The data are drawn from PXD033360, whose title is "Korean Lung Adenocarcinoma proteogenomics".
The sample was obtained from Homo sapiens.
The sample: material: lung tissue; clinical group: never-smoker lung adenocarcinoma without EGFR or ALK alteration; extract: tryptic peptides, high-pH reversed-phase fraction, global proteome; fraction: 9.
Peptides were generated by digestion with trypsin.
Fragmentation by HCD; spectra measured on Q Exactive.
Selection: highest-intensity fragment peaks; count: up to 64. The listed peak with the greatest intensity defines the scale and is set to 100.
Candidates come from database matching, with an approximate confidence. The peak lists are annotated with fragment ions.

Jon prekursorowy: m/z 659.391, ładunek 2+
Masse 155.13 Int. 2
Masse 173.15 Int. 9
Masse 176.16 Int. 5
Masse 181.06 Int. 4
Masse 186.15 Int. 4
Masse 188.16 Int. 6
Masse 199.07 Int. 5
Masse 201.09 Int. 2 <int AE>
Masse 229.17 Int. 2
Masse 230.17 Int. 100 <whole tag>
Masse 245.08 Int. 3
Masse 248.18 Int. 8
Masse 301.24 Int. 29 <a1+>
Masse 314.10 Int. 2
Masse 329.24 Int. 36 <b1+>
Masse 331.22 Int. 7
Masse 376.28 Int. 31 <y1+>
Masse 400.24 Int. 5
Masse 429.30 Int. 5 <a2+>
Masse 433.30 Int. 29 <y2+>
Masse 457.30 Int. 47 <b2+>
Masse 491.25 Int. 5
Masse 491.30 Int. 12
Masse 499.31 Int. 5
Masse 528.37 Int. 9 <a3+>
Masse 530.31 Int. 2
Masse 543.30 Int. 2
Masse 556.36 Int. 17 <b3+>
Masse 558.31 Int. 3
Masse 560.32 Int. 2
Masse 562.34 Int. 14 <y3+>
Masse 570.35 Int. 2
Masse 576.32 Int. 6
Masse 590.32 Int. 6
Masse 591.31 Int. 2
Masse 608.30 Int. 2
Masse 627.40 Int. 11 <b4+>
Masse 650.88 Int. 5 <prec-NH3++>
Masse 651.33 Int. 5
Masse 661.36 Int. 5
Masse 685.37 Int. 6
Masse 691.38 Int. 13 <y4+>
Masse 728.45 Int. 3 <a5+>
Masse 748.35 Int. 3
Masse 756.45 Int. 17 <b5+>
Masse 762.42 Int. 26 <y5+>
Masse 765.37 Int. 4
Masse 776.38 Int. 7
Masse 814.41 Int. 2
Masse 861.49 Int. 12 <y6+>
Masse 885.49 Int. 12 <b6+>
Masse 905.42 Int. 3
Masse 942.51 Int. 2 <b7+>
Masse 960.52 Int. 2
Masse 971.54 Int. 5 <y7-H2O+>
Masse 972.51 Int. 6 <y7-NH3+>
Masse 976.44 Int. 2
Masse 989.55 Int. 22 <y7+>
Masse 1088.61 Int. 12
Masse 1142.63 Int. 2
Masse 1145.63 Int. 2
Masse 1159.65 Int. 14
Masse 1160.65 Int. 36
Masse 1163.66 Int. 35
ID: [TMT6plex]-VQVAEEGK[TMT6plex]
How sure: 0.99
Modified residues: a TMT 6/10/11-plex tag on the N-terminus and a TMT 6/10/11-plex tag on K8 | Molecular formula: C52[13C]8H102N12[15N]2O18 | Calculated mass: 1316.7706 Da | Intensity explained: 64% | Protein's organism: Homo sapiens | Residues the ladder does not order: none